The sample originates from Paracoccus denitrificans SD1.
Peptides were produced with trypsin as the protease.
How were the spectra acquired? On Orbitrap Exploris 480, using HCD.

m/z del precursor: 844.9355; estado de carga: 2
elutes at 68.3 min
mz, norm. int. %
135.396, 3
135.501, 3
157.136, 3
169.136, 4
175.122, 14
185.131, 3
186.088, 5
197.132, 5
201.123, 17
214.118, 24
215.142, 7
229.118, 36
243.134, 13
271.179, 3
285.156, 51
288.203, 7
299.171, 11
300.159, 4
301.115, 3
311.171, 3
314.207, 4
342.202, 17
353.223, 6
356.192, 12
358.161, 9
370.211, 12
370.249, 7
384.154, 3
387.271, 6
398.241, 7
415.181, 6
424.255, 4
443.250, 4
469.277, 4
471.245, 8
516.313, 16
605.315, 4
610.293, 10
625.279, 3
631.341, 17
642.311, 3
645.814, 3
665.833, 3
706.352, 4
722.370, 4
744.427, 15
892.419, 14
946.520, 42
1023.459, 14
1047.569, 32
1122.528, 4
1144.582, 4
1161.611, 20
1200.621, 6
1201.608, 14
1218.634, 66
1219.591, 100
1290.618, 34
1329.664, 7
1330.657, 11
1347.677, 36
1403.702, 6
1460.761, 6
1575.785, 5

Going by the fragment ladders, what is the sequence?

A neutral mass of 1687.856 Da follows from the precursor at m/z 844.9355 with charge 2+.

Take water plus a proton (19.018) as the start and read the y series from the C-terminus:
y1 175.122: +156.104 = R
y2 288.203: +113.081 = L/I
y3 387.271: +99.068 = V
y4 516.313: +129.042 = E
y5 631.341: +115.028 = D
y6 744.427: +113.086 = L/I
y8 946.520: +202.093 = a gap that could be A + M, or C + V, or T + T
y9 1047.569: +101.049 = T
y10 1161.611: +114.042 = N
y11 1218.634: +57.023 = G
y12 1347.677: +129.043 = E
y13 1460.761: +113.084 = L/I
y14 1575.785: +115.024 = D
End of the y ladder to MH+: 113.08 = L/I

b series, N-terminal end first, starting from the mass of a proton (1.007):
b2 229.118: +228.111 = a gap that could be D + L/I, or E + V, or M + P
b3 342.202: +113.084 = L/I
b4 471.245: +129.043 = E
b6 642.311: +171.066 = a gap that could be G + N

Putting the steps together: LDLEGNT[gap 202.093]LDEVLR. This is not a full sequence. L = Leu or Ile.

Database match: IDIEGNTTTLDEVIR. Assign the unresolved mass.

202.093: TT, 202.095 by calculation
Peptide mass: 1687.863 Da (calculated).

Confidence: very high
Identified fragments:
mz,ion
1218.63,y11
946.52,y8
229.12,b2
1347.68,y12
1047.57,y9
1161.61,y10
631.34,y5
201.12,a2
342.20,b3
516.31,y4
744.43,y6
1201.61,y11-NH3
175.12,y1
243.13,internal IE
1330.66,y12-NH3
358.16,internal DIE
471.25,b4
1329.66,y12-H2O
370.25,y3-NH3
288.20,y2
387.27,y3
415.18,internal DIEG
1200.62,y11-H2O
1460.76,y13
1575.79,y14
443.25,a4
1144.58,y10-NH3
314.21,a3
722.37,y13-NH3++
301.12,internal EGN
625.28,b6-NH3
642.31,b6
665.83,y12-NH3++
271.18,y2-NH3
Probable second peptide in the scan: VNAIAPVMGETGMLER, charge 2, m/z 844.43; its peaks: b2 214.12, b3 285.16, b4 398.24, b5 469.28, y6 706.35, y8 892.42, y9 1023.46, y10 1122.53, y12 1290.62, y13 1403.70